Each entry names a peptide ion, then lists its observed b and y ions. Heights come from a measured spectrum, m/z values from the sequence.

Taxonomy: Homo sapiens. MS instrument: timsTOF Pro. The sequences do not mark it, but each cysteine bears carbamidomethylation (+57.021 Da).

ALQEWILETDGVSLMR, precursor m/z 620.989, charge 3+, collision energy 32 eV
(306.159 m/z, 10.58)[y2+] (313.187 m/z, 15.06)[b3+]
(419.243 m/z, 14.27)[y3+] (439.724 m/z, 4.96)[y8++]
(442.230 m/z, 19.27)[b4+] (504.245 m/z, 4.57)[y9++]
(506.276 m/z, 100.00)[y4+] (560.787 m/z, 6.72)[y10++]
(605.344 m/z, 12.61)[y5+] (628.309 m/z, 25.66)[b5+]
(662.365 m/z, 71.78)[y6+] (741.393 m/z, 20.20)[b6+]
(777.392 m/z, 60.16)[y7+] (854.477 m/z, 9.53)[b7+]
(878.440 m/z, 40.28)[y8+] (895.461 m/z, 2.55)[y15++]
(983.520 m/z, 3.95)[b8+] (1007.483 m/z, 10.94)[y9+]
(1084.567 m/z, 2.99)[b9+] (1120.567 m/z, 3.60)[y10+]
(1233.651 m/z, 4.57)[y11+] (1256.616 m/z, 2.90)[b11+]

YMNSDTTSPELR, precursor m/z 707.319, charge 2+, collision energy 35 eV
(288.203 m/z, 38.28)[y2+] (295.111 m/z, 43.53)[b2+]
(409.154 m/z, 45.46)[b3+] (417.246 m/z, 33.96)[y3+]
(496.186 m/z, 31.10)[b4+] (514.298 m/z, 56.45)[y4+]
(601.330 m/z, 100.00)[y5+] (611.213 m/z, 48.80)[b5+]
(702.378 m/z, 59.33)[y6+] (712.261 m/z, 28.22)[b6+]
(803.426 m/z, 87.06)[y7+] (918.453 m/z, 41.63)[y8+]
(1005.485 m/z, 30.62)[y9+] (1119.528 m/z, 41.63)[y10+]
(1239.520 m/z, 18.18)[b11+]

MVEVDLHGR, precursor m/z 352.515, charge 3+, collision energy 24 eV
(231.116 m/z, 74.02)[b2+] (413.214 m/z, 100.00)[y7++]
(482.283 m/z, 83.98)[y4+] (597.310 m/z, 43.99)[y5+]
(696.379 m/z, 52.98)[y6+] (825.421 m/z, 73.00)[y7+]

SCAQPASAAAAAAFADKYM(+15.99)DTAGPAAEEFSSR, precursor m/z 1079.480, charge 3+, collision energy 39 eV
(248.070 m/z, 89.84)[b2+] (319.107 m/z, 31.25)[b3+]
(447.166 m/z, 90.62)[b4+] (615.255 m/z, 32.03)[b6+]
(625.294 m/z, 38.28)[y5+] (844.362 m/z, 50.78)[b9+]
(888.399 m/z, 45.31)[y16++] (981.431 m/z, 100.00)[y18++]
(1054.965 m/z, 35.16)[y19++] (1058.459 m/z, 21.88)[b21++]
(1347.111 m/z, 30.47)[y27++] (1395.637 m/z, 52.34)[y28++]
(1444.629 m/z, 7.03)[b29++]

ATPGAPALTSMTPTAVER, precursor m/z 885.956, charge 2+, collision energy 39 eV
(304.162 m/z, 66.94)[y2+] (327.166 m/z, 50.88)[b4+]
(398.203 m/z, 50.00)[b5+] (474.267 m/z, 54.44)[y4+]
(566.293 m/z, 41.97)[b7+] (672.367 m/z, 75.00)[y6+]
(679.377 m/z, 100.00)[b8+] (773.415 m/z, 22.33)[y7+]
(780.425 m/z, 73.19)[b9+] (867.457 m/z, 51.81)[b10+]
(904.456 m/z, 61.62)[y8+] (991.488 m/z, 56.25)[y9+]
(998.498 m/z, 61.62)[b11+] (1092.535 m/z, 31.25)[y10+]
(1099.545 m/z, 17.86)[b12+] (1205.620 m/z, 75.00)[y11+]
(1373.709 m/z, 58.94)[y13+] (1596.794 m/z, 8.04)[b17+]

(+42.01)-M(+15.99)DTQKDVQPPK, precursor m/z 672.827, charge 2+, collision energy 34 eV
(244.166 m/z, 89.36)[y2+] (341.218 m/z, 100.00)[y3+]
(469.277 m/z, 38.31)[y4+] (568.345 m/z, 100.00)[y5+]
(683.372 m/z, 51.07)[y6+] (777.308 m/z, 86.18)[b6+]
(811.467 m/z, 65.97)[y7+] (876.377 m/z, 59.57)[b7+]
(939.526 m/z, 42.55)[y8+] (1004.435 m/z, 65.97)[b8+]
(1101.488 m/z, 12.77)[b9+]